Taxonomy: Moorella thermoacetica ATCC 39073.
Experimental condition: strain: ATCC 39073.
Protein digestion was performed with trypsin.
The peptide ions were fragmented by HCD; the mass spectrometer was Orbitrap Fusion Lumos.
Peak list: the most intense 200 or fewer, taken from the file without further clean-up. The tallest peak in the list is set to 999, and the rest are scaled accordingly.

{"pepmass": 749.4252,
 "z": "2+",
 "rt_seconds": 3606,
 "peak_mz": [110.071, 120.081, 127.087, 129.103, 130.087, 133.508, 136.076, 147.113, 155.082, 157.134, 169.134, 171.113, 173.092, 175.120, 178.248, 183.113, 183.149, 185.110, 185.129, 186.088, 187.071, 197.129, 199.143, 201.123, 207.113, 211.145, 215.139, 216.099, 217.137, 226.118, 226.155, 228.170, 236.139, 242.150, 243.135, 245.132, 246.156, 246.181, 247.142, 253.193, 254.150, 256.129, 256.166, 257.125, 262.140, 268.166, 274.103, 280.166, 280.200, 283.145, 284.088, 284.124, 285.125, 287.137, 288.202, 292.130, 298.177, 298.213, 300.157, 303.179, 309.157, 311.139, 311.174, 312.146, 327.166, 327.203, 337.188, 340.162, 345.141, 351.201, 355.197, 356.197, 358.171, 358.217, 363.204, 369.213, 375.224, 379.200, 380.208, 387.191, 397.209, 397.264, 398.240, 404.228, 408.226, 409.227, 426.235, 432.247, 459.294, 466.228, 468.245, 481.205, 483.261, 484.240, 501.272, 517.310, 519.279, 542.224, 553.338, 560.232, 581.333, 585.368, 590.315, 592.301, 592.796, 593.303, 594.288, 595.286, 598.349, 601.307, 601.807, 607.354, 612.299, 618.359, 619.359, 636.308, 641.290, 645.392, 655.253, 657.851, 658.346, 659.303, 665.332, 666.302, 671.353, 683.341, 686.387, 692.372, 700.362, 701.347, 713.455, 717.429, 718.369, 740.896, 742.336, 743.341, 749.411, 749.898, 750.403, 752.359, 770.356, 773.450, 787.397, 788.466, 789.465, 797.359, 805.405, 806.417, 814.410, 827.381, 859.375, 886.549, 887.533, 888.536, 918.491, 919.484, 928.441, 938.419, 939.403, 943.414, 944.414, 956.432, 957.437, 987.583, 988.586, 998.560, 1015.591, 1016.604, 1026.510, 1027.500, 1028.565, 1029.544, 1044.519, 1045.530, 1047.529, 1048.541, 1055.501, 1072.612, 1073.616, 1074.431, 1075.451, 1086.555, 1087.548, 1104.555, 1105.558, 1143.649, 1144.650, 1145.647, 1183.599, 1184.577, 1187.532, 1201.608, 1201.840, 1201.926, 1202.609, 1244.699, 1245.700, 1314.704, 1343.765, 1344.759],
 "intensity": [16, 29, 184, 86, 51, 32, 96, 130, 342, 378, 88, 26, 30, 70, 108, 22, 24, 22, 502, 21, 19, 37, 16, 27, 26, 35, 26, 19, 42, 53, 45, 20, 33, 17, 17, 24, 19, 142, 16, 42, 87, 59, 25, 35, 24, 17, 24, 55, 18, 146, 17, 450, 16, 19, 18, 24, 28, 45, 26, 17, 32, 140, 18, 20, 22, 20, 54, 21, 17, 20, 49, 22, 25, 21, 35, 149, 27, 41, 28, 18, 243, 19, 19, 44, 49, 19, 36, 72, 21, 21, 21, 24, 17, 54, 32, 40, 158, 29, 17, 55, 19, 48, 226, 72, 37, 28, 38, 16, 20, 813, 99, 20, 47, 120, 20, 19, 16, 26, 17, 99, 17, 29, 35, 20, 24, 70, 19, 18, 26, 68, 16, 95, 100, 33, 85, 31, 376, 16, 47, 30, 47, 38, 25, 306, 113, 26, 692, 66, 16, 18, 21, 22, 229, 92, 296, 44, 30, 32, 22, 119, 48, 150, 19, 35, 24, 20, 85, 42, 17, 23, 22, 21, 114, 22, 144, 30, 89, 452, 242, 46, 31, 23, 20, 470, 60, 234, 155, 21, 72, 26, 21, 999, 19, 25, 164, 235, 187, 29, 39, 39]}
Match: GPVTAGQVAVTLGTAR (secure)
Chemical formula: C64H112N20O21
Calculated mass: 1496.8311 Da
Mass error: +3.2 ppm
Matched intensity: 27%
Neutral mass: 1496.836 Da
Fragment assignments: 127.087 is a2; 155.082 is b2; 175.120 is y1; 226.155 is a3; 236.139 is b3-H2O; 246.156 is y2; 254.150 is b3; 257.125 is AGQ internal; 280.166 is PVT-H2O internal; 298.177 is PVT internal; 327.203 is a4; 337.188 is b4-H2O; 355.197 is b4; 356.197 is b4 isotope; 358.171 is TAGQ internal; 369.213 is PVTA internal; 398.240 is a5; 404.228 is y4; 408.226 is b5-H2O; 409.227 is b5-H2O isotope; 426.235 is b5; 483.261 is b6; 517.310 is y5; 594.288 is b7-NH3; 595.286 is b7-NH3 isotope; 618.359 is y6; 619.359 is y6 isotope; 692.372 is b8-H2O; 717.429 is y7; 788.466 is y8; 789.465 is y8 isotope; 887.533 is y9; 888.536 is y9 isotope; 998.560 is y10-NH3; 1015.591 is y10; 1072.612 is y11; 1073.616 is y11 isotope; 1143.649 is y12; 1144.650 is y12 isotope; 1145.647 is y12 2nd isotope; 1244.699 is y13; 1245.700 is y13 isotope; 1343.765 is y14; 1344.759 is y14 isotope
Further peaks fit a co-eluting peptide: ALLPGEISQASGEVK [z=2] - 147.113 is y1; 185.129 is b2; 246.181 is y2; 298.213 is b3; 375.224 is y3; 432.247 is y4; 519.279 is y5; 581.333 is b6; 590.315 is y6; 718.369 is y7; 805.405 is y8; 918.491 is y9; 1047.529 is y10; 1104.555 is y11; 1201.608 is y12